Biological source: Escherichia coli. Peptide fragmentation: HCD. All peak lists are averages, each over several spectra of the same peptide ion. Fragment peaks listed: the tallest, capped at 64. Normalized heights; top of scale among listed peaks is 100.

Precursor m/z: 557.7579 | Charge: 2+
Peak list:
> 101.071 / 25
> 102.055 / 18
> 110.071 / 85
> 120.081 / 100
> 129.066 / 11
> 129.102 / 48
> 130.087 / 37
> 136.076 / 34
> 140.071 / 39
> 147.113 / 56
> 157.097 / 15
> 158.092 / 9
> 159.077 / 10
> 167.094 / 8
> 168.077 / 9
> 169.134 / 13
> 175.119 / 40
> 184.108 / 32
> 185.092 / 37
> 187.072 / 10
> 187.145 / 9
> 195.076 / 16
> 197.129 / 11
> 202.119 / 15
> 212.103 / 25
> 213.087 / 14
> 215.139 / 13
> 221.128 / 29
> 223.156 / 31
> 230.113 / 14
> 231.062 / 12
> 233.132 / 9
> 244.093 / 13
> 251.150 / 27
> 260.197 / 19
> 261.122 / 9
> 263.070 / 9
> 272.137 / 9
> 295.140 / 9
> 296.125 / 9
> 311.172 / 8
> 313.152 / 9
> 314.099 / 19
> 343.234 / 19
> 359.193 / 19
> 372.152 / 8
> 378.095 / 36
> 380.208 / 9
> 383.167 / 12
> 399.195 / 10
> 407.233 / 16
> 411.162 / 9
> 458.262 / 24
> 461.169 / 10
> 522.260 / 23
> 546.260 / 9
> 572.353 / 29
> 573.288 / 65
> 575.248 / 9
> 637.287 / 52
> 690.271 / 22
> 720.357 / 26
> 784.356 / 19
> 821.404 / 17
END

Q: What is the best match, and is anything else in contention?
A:
  QTTFN(deam)DM(ox)IK: 0.99

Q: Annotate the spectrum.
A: {"147.113": "y1", "260.197": "y2", "407.233": "y3", "522.260": "y4", "637.287": "y5", "784.356": "y6", "230.113": "b2", "129.102": "y1-H2O", "130.087": "y1-NH3", "343.234": "y3-CH4SO", "458.262": "y4-CH4SO", "573.288": "y5-CH4SO", "720.357": "y6-CH4SO", "821.404": "y7-CH4SO", "212.103": "b2-H2O", "213.087": "b2-NH3", "313.152": "b3-H2O", "575.248": "b5-H2O", "690.271": "b6-H2O", "101.071": "a1", "202.119": "a2", "378.095": "internal N(deam)DM(ox)", "120.081": "F immonium"}

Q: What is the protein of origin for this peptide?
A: Purine nucleoside phosphorylase DeoD-type (deoD, P0ABP8), residues 219 to 227.